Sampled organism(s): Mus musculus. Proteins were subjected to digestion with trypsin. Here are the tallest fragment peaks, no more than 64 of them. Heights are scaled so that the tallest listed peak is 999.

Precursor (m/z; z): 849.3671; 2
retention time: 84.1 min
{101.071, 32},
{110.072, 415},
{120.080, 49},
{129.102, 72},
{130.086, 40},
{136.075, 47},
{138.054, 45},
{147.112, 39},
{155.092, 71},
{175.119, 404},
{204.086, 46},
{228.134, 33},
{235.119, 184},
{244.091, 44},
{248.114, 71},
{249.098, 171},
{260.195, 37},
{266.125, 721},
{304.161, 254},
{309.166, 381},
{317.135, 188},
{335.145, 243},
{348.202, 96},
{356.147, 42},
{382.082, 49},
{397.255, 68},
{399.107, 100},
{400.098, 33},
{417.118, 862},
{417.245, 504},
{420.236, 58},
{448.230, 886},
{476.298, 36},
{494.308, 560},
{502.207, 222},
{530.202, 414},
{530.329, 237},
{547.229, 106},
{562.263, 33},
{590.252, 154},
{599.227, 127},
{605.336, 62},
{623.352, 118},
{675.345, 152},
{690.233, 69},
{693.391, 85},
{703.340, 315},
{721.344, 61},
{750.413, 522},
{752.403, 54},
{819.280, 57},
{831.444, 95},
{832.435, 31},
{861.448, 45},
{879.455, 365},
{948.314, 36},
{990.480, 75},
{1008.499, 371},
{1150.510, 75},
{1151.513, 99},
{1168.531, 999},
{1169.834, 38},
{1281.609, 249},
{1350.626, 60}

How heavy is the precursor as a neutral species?
1696.720 Da, obtained as 2 × (m/z − 1.00728).

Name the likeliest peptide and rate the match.
1. HQC[Trioxidation]LC[Carbamidomethyl]EEGYILER - 0.90

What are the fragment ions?
175.119  y1
304.161  y2
417.245  y3
530.329  y4
693.391  y5
750.413  y6
879.455  y7
1008.499  y8
1168.531  y9
1281.609  y10
266.125  b2
417.118  b3
530.202  b4
690.233  b5
819.280  b6
948.314  b7
861.448  y7-H2O
990.480  y8-H2O
1150.510  y9-H2O
248.114  b2-H2O
249.098  b2-NH3
399.107  b3-H2O
502.207  a4
101.071  imm. Q
110.072  imm. H
136.075  imm. Y
1151.513  y9-H2O isotope

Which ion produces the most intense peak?
What appears at m/z 1168.531 is y9, namely the last 9 residues (CEEGYILER), charge 1+.

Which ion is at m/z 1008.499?
Peak at m/z 1008.499, assigned y8: the last 8 residues (EEGYILER), charge 1+.

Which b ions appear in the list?
b2, b3, b4, b5, b6 and b7.

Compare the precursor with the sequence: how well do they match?
The theoretical value, m/z 849.3665, yields a relative error of +0.7 ppm.